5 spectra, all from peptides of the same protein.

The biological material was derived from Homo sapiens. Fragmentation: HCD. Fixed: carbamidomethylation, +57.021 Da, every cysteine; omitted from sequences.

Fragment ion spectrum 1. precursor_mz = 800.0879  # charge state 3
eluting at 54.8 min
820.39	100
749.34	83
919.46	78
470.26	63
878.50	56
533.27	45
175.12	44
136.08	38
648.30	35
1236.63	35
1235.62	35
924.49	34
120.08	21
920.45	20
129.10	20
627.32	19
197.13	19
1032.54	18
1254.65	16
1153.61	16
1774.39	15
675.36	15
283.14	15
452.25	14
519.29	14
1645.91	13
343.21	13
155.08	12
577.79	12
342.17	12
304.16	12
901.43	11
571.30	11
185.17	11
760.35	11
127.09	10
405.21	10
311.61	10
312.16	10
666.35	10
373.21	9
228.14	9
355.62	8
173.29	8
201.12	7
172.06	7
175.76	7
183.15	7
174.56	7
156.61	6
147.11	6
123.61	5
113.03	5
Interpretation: VPPSINTTNIDTLLVATDQTER - high
Peak identities: 820.39 y7 | 749.34 y6 | 919.46 y8 | 533.27 y4 | 175.12 y1 | 648.30 y5 | 1236.63 b12-17 | 1235.62 b12-18 | 924.49 b9 | 197.13 b2 | 1032.54 y9 | 304.16 y2 | 901.43 y8-18 | 405.21 y3 | 228.14 int. IN | 201.12 int. SI

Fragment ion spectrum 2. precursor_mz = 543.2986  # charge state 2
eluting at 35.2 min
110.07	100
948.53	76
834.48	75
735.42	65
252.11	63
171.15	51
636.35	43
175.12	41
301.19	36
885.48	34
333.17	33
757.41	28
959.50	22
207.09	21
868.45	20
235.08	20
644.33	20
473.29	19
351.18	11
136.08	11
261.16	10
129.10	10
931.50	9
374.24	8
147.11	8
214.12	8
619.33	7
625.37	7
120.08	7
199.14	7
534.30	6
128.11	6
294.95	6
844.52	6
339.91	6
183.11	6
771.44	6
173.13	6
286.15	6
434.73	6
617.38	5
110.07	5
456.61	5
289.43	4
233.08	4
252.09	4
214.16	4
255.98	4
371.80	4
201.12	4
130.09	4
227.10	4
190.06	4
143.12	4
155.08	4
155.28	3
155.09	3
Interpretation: HNVVYGIQR - high
Peak identities: 110.07 imm H | 948.53 y8 | 834.48 y7 | 735.42 y6 | 252.11 b2 | 171.15 int. VV-28 | 636.35 y5 | 175.12 y1 | 333.17 b3-18 | 235.08 b2-17 | 473.29 y4 | 351.18 b3 | 136.08 imm Y | 931.50 y8-17 | 214.12 int. NV | 619.33 y5-17 | 199.14 int. VV | 534.30 precursor-18^2 | 286.15 y2-17

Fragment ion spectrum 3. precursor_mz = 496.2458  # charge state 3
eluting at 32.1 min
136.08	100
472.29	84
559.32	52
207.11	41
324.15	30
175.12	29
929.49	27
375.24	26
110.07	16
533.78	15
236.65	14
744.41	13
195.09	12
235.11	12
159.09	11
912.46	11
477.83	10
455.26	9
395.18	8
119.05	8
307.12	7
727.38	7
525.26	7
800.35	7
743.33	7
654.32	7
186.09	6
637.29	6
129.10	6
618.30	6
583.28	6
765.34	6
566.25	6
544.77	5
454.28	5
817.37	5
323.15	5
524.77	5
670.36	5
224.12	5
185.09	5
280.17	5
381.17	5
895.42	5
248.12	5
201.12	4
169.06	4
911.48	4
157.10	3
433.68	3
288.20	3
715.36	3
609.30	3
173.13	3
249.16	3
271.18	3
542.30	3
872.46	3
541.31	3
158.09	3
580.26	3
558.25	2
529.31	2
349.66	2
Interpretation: YAWHGQGQSPSIR - high
Peak identities: 136.08 imm Y | 472.29 y4 | 559.32 y5 | 207.11 a2 | 324.15 int. WH | 175.12 y1 | 929.49 y9 | 375.24 y3 | 110.07 imm H | 533.78 y10^2 | 236.65 y4^2 | 744.41 y7 | 195.09 int. HG | 235.11 b2 | 159.09 imm W | 912.46 y9-17 | 455.26 y4-17 | 395.18 int. AWH | 727.38 y7-17 | 525.26 y10-17^2 | 800.35 b7 | 743.33 b6 | 186.09 int. GQ | 618.30 y11-17^2 | 454.28 y4-18 | 323.15 int. HGQ | 524.77 y10-18^2 | 670.36 y6-17 | 185.09 int. SP | 280.17 y5^2 | 381.17 int. WHG | 201.12 int. SI | 911.48 y9-18 | 157.10 int. SP-28 | 288.20 y2 | 173.13 int. SI-28 | 271.18 y2-17 | 542.30 y5-17 | 872.46 y8 | 541.31 y5-18 | 158.09 y1-17 | 558.25 b4

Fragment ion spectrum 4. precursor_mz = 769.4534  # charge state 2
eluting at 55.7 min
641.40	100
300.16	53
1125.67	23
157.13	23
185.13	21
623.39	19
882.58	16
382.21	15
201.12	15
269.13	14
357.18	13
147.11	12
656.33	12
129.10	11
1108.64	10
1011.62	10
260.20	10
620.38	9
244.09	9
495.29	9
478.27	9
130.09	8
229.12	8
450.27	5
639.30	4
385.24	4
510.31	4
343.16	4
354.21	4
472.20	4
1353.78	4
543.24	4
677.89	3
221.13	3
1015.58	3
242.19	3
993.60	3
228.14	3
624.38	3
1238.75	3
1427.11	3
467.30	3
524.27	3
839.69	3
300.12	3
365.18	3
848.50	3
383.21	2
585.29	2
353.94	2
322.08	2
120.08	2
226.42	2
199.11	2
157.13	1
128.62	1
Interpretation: ALDINELKPGNLLK - high
Peak identities: 641.40 y6 | 300.16 b3 | 1125.67 y10 | 157.13 a2 | 185.13 b2 | 882.58 y8 | 382.21 int. PGNL | 201.12 int. LD-28 | 269.13 int. PGN | 357.18 int. INE | 147.11 y1 | 656.33 b6 | 129.10 y1-18 | 1108.64 y10-17 | 1011.62 y9 | 260.20 y2 | 244.09 int. NE | 495.29 int. PGNLL | 130.09 y1-17 | 229.12 int. LD | 639.30 b6-17 | 343.16 int. DIN | 472.20 int. DINE | 1353.78 y12 | 242.19 y2-18 | 228.14 int. IN | 624.38 y6-17 | 1238.75 y11

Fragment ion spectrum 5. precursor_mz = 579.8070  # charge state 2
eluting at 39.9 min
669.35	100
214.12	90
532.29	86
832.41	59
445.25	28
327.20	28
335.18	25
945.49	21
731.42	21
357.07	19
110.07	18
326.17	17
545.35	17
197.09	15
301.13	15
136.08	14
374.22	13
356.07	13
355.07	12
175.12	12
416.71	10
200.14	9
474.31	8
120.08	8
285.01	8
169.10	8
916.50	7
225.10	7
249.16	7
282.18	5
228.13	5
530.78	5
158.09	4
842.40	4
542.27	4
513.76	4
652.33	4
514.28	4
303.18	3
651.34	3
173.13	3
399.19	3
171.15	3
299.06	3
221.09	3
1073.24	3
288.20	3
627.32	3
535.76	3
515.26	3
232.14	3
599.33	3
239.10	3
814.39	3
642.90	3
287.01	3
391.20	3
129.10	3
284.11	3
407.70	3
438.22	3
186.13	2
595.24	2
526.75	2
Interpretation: VNLYHSAAAGR - high
Peak identities: 669.35 y7 | 214.12 b2 | 532.29 y6 | 832.41 y8 | 445.25 y5 | 327.20 b3 | 335.18 y7^2 | 945.49 y9 | 110.07 imm H | 326.17 y7-18^2 | 197.09 b2-17 | 301.13 int. YH | 136.08 imm Y | 374.22 y4 | 175.12 y1 | 416.71 y8^2 | 200.14 int. NL-28 | 225.10 int. HS | 228.13 int. NL | 158.09 y1-17 | 514.28 y6-18 | 303.18 y3 | 651.34 y7-18 | 627.32 b5 | 515.26 y6-17 | 232.14 y2 | 814.39 y8-18 | 391.20 int. NLY | 407.70 y8-18^2 | 186.13 a2

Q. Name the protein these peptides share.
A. CCR4-NOT transcription complex subunit 1 (CNOT1, A5YKK6).